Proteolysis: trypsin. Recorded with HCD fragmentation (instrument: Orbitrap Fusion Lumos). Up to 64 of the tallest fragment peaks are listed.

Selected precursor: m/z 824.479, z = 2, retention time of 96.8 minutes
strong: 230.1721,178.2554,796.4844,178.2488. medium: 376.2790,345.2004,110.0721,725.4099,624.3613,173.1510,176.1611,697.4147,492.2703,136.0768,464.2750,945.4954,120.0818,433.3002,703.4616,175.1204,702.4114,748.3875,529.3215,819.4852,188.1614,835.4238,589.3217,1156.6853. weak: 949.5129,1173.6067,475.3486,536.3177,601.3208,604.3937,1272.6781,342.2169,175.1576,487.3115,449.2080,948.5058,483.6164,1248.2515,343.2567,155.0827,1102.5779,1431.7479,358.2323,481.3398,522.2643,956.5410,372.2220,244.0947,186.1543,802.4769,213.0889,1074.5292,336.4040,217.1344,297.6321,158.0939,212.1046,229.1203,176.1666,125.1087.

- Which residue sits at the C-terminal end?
  K (lysine).

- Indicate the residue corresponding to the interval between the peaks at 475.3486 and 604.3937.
  The separation is 129.0451, consistent with glutamate (E) at residue mass 129.0426.

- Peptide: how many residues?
  The peptide has 10 residues.

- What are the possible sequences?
  1. [TMT6plex]-DFPLQDVEVK[TMT6plex] - 0.99

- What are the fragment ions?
  120.0818 immonium F | 230.1721 tag ion | 345.2004 b1 | 376.2790 y1 | 464.2750 a2 | 475.3486 y2 | 492.2703 b2 | 589.3217 b3 | 604.3937 y3 | 702.4114 b4 | 703.4616 y4 | 945.4954 b6 | 1156.6853 y8 | 1173.6067 b8 | 1272.6781 b9
Likely also present: [TMT6plex]-QENFSLPGLGQIHADTVGK[TMT6plex], charge 3, m/z 823.80; its peaks: 433.3002 y2 | 601.3208 b3 | 748.3875 b4 | 819.4852 y6 | 835.4238 b5 | 948.5058 b6 | 956.5410 y7 | 1102.5779 b8